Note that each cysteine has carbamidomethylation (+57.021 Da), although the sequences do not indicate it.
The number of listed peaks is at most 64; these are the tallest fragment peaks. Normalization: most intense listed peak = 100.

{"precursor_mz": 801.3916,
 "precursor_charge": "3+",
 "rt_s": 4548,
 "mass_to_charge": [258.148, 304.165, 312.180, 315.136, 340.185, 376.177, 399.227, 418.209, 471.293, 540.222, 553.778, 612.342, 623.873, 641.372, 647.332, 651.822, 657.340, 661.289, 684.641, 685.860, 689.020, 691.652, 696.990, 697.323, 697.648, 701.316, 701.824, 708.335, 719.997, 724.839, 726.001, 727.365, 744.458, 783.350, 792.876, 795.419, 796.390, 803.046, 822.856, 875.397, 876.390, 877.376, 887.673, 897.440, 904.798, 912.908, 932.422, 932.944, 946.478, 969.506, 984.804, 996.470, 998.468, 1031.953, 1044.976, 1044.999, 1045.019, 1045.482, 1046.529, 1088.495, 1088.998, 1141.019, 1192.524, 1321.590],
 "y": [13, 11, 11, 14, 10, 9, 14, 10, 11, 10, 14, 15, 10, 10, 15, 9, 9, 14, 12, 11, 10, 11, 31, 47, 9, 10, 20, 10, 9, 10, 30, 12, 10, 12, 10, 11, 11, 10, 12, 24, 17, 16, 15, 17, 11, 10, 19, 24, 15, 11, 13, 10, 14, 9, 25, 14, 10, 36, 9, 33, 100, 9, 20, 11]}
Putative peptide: LISPELANMIQIDSSEFSDHR (good, 90%)
Modifications: none
Precursor error: -2.2 ppm
Backbone bonds with an ion: 9 of 20
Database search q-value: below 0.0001
Taxon: Homo sapiens
Precursor neutral mass: 2401.153 Da
Assignments:
* 697.323 = y18+++ isotope
* 1045.482 = y18++ isotope
* 1088.495 = y19++
* 696.990 = y18+++
* 726.001 = y19+++
* 1044.976 = y18++
* 875.397 = y15++
* 1192.524 = y10
* 877.376 = y7
* 969.506 = b9
* 312.180 = y2
* 996.470 = y17++
* 708.335 = y12-H2O++
* 540.222 = y9++

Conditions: The analysed material came from Homo sapiens. Tissue ground under liquid nitrogen, lysed, TCA precipitated, trypsin digested; phosphopeptides enriched by IMAC; nanoElute reversed-phase gradient, timsTOF Pro in PASEF mode. The sample: material: esophagogastric junction tissue. Digested with trypsin.